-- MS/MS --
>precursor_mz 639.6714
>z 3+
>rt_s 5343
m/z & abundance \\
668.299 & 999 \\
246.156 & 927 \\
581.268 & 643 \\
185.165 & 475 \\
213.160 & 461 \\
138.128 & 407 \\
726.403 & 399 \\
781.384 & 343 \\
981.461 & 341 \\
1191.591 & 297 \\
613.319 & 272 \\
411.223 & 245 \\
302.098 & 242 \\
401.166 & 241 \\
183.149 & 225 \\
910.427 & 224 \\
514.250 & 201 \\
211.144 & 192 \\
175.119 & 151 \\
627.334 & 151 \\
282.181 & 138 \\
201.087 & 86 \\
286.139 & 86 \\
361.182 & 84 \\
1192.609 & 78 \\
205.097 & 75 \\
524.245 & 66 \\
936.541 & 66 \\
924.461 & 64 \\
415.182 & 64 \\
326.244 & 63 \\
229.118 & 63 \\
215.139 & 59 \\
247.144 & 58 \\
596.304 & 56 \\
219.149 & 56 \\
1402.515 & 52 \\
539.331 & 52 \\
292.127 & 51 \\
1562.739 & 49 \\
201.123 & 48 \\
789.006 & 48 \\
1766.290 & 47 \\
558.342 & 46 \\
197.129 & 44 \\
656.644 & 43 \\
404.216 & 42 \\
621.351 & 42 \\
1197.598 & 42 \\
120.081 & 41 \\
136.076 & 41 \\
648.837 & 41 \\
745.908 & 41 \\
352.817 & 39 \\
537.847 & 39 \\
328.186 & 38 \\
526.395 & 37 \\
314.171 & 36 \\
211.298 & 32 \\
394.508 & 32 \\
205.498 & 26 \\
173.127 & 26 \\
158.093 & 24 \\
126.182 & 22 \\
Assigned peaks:
| m/z | ion |
|---|---|
| 175.119 | y1 |
| 246.156 | y2 |
| 361.182 | y3 |
| 524.245 | y4 |
| 581.268 | y5 |
| 668.299 | y6 |
| 781.384 | y7 |
| 910.427 | y8 |
| 981.461 | y9 |
| 1191.591 | y11 |
| 596.304 | y11++ |
| 213.160 | b2 |
| 326.244 | b3 |
| 627.334 | b6 |
| 726.403 | b7 |
| 936.541 | b9 |
| 158.093 | y1-NH3 |
| 185.165 | a2 |
| 173.127 | int LS-CO |
| 183.149 | int PL-CO |
| 197.129 | int VP |
| 201.087 | int AE |
| 201.123 | int LS |
| 211.144 | int PL |
| 229.118 | int ID |
| 282.181 | int PLA |
| 286.139 | int IDG |
| 302.098 | int DGE |
| 314.171 | int LAE |
| 328.186 | int VID |
| 401.166 | int DGEV |
| 411.223 | int PLAE |
| 415.182 | int IDGE |
| 136.076 | immonium Y |
Candidates, best first:
1) IVIDGEVPLAELSGYDAR [0.99]
PTMs: none | Calculated monoisotopic mass: 1915.9891 Da | Mass error: +1.7 ppm | Species: Candidatus Thiodictyon | Observed mass: 1915.992 Da | Order not shown by the fragments: I1-V2, D4-E6, P8-L9

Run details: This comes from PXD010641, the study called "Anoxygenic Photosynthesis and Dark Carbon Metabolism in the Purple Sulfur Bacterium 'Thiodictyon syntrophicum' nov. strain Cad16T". Organism of origin: Candidatus Thiodictyon syntrophicum str. Cad16. Purple sulfur bacterium str. Cad16T cultures were incubated in dialysis bags in the Lake Cadagno chemocline for three months. Samples were taken during day (light) and night (dark) to compare the proteome by label-free quantitative proteomics. Sample conditions: strain: Cad16T; genome: GCA_002813775.1; material: cells from in situ dialysis bag culture; medium: autotrophic Pfennig's medium II; setting: Lake Cadagno chemocline, in situ. The proteins were cleaved with trypsin. Acquisition: HCD on Q Exactive.